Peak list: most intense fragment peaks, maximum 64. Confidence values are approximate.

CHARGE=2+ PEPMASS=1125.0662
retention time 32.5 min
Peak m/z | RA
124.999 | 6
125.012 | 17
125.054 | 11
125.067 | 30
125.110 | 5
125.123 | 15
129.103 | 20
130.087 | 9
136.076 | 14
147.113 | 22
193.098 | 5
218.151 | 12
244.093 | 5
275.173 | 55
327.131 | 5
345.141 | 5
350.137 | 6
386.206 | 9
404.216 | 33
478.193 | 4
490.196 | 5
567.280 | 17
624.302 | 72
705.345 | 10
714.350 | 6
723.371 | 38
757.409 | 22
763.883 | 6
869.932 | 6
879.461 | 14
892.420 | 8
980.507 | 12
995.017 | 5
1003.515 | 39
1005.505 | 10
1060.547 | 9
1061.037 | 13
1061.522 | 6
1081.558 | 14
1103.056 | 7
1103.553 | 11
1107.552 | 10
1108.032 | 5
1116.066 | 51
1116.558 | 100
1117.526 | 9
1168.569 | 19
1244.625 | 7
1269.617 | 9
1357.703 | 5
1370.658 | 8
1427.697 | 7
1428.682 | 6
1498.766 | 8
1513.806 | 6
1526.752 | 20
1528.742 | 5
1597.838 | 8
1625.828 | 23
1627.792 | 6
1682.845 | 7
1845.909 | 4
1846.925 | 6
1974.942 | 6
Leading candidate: ENTYLDRLYTTGVVGYEGAK
Certainty: high, 99%
Mods: none | Elemental formula: C100H153N25O34 | Calculated monoisotopic mass: 2248.1012 Da | Mass error: +7.4 ppm | Species: Nitratidesulfovibrio vulgaris
Matched peaks: 147.113 (y1 +K), 218.151 (y2 +A), 275.173 (y3 +G), 404.216 (y4 +E), 567.280 (y5 +Y), 624.302 (y6 +G), 723.371 (y7 +V), 879.461 (y9 +GV), 980.507 (y10 +T), 1081.558 (y11 +T), 1244.625 (y12 +Y), 1357.703 (y13 +L), 1513.806 (y14 +R), 757.409 (y14^2), 1003.515 (y18^2), 1060.547 (y19^2 +N), 244.093 (b2 +EN), 345.141 (b3 +T), 892.420 (b7), 1005.505 (b8 +L), 1168.569 (b9 +Y), 1269.617 (b10 +T), 1370.658 (b11 +T), 1427.697 (b12 +G), 714.350 (b12^2), 1526.752 (b13 +V), 763.883 (b13^2), 1625.828 (b14 +V), 1682.845 (b15 +G), 1845.909 (b16 +Y), 1974.942 (b17 +E), 129.103 (y1-18), 130.087 (y1-17), 386.206 (y4-18), 995.017 (y18-17^2), 327.131 (b3-18), 490.196 (b4-18), 1498.766 (a13), 1597.838 (a14), 1116.066 (p-18^2), 1116.558 (p-17^2), 350.137 (internal GYE), 136.076 (Imm-Y), 1846.925 (b16 13C)

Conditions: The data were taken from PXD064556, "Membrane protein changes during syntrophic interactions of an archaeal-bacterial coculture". Organisms in this study: Nitratidesulfovibrio vulgaris str. Hildenborough and Methanococcus maripaludis S2. Conditions of this sample: material: whole cells; medium: CCMA medium, anaerobic, 37 °C; time: stationary phase. The digesting enzyme was trypsin. MS2 spectra: HCD, acquired on Orbitrap Exploris 480.